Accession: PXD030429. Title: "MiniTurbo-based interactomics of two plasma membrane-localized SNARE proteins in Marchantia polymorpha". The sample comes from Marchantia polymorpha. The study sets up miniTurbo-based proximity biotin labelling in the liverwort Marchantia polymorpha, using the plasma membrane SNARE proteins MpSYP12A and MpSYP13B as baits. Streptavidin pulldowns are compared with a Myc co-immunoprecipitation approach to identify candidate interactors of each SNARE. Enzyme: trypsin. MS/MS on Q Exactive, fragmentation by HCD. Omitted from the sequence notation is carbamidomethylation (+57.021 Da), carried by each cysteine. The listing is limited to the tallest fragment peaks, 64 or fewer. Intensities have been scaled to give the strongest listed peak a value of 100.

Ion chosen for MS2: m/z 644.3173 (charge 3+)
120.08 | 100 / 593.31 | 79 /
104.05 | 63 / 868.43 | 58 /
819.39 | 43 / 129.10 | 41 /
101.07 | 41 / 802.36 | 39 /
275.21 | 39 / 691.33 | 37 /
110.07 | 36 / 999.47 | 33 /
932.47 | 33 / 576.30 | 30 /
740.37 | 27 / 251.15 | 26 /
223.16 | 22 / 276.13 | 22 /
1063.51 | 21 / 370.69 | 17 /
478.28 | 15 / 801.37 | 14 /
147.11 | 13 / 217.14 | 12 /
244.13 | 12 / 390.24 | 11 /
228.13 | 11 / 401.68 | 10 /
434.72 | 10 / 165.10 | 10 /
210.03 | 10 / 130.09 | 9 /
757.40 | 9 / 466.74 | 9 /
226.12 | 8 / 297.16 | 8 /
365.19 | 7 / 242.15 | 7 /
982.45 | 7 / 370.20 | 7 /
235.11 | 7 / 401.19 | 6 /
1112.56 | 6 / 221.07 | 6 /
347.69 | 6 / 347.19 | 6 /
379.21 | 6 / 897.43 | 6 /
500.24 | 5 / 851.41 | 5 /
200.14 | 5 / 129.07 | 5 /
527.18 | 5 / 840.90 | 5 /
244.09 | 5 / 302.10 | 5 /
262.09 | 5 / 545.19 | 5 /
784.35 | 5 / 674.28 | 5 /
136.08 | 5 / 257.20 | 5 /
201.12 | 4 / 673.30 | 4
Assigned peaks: {"147.11": "y1 +K", "275.21": "y2 +K", "390.24": "y3 +D", "576.30": "y5 +GE", "691.33": "y6 +D", "819.39": "y7 +Q", "932.47": "y8 +I", "466.74": "y8(2+)", "1063.51": "y9 +M", "840.90": "y14(2+)", "251.15": "b2 +HL", "365.19": "b3 +N", "478.28": "b4 +L", "593.31": "b5 +D", "297.16": "b5(2+)", "740.37": "b6 +F", "370.69": "b6(2+)", "868.43": "b7 +Q", "434.72": "b7(2+)", "999.47": "b8 +M", "500.24": "b8(2+)", "1112.56": "b9 +I", "129.10": "y1-18", "130.09": "y1-17", "257.20": "y2-18", "801.37": "y7-18", "802.36": "y7-17", "401.19": "y7-18(2+)", "401.68": "y7-17(2+)", "347.19": "b3-18", "851.41": "b7-17", "982.45": "b8-17", "223.16": "a2", "200.14": "internal LN-28", "228.13": "internal LN", "242.15": "internal IQ", "244.09": "internal QD", "244.13": "internal DK", "276.13": "internal FQ", "302.10": "internal DGE", "101.07": "immonium Q", "104.05": "immonium M", "110.07": "immonium H", "120.08": "immonium F"}
What it could be: {"HLNLDFQMIQDGEDKK": 0.99}
PTMs: none; Formula: C83H131N23O28S; Calculated monoisotopic mass: 1929.9255 Da; Protein's organism: Marchantia polymorpha; Neutral mass: 1929.930 Da; Order not fixed by the main ion series: H1-L2, G12-E13